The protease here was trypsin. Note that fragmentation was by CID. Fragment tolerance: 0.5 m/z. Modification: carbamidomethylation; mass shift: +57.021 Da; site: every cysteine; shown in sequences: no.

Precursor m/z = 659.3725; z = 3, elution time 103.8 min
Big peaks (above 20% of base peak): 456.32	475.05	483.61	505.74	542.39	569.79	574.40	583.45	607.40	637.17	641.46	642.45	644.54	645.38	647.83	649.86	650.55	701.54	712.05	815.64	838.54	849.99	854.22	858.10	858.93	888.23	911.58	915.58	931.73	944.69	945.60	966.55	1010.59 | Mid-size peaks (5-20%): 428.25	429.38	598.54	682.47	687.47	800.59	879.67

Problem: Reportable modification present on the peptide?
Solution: No.

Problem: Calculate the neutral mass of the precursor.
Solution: 1975.096 Da, the result of (m/z minus 1.00728) times 3.

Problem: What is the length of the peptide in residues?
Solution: It contains 17 residues.

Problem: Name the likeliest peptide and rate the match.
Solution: KQQVVSQLVQGVQYLMK
Conf.: high, 99%

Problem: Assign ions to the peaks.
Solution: 838.54 -> y7, 966.55 -> y8, 849.99 -> b15++, 569.79 -> b10++, 915.58 -> b16++, 911.58 -> b8, 647.83 -> b12++, 456.32 -> b8++ or a4, 505.74 -> b9++, 1010.59 -> b9, 583.45 -> b5, 712.05 -> b13++, 682.47 -> y5, 598.54 -> b11++

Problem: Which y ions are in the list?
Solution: y5, y7 and y8.

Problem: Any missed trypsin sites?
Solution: 1: after K1.

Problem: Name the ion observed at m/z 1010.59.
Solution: What appears at m/z 1010.59 is b9, namely the first 9 residues (KQQVVSQLV), charge 1+.

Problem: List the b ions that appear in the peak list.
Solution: b5, b8, b9, b10, b11, b12, b13, b15 and b16.